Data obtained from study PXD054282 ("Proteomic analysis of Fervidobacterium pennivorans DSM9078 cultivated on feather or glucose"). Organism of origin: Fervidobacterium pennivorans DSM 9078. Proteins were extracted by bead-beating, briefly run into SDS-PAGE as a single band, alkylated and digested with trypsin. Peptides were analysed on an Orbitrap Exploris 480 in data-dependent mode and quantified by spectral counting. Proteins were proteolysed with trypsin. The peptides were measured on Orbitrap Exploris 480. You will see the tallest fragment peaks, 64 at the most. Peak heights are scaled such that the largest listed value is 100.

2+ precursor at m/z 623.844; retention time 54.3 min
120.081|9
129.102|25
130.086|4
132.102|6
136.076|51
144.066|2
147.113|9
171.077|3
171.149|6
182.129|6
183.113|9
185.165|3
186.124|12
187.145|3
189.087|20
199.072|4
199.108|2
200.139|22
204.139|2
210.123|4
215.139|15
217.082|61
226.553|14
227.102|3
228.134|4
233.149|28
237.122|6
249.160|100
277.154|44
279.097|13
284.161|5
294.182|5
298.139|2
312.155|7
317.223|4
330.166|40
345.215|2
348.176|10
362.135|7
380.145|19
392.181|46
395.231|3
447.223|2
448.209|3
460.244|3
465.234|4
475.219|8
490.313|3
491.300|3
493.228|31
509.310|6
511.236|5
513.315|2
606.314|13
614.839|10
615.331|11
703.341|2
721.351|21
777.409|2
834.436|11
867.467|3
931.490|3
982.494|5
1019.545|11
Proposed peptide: QVGKLPDNTFK
Probability: 0.99
Modified residues: none
Theoretical neutral mass: 1245.6717 Da
Intensity explained: 25%
Bond coverage: 6 of 10
From protein: Lon protease (lon, H9UA14)
Protein positions: 107-117
Neutral mass: 1245.673 Da
Specificity: one end was not made by the enzyme
Stretches of unproven order: Q1-V2, G3-K4, P6-N8
Matched peaks: 147.113 is y1, 294.182 is y2, 395.231 is y3, 721.351 is y6, 834.436 is y7, 1019.545 is y9, 228.134 is b2, 129.102 is y1-H2O, 130.086 is y1-NH3, 277.154 is y2-NH3, 703.341 is y6-H2O, 210.123 is b2-H2O, 509.310 is b5-NH3, 200.139 is a2, 614.839 is parent-H2O^2+, 615.331 is parent-NH3^2+, 120.081 is imm(F)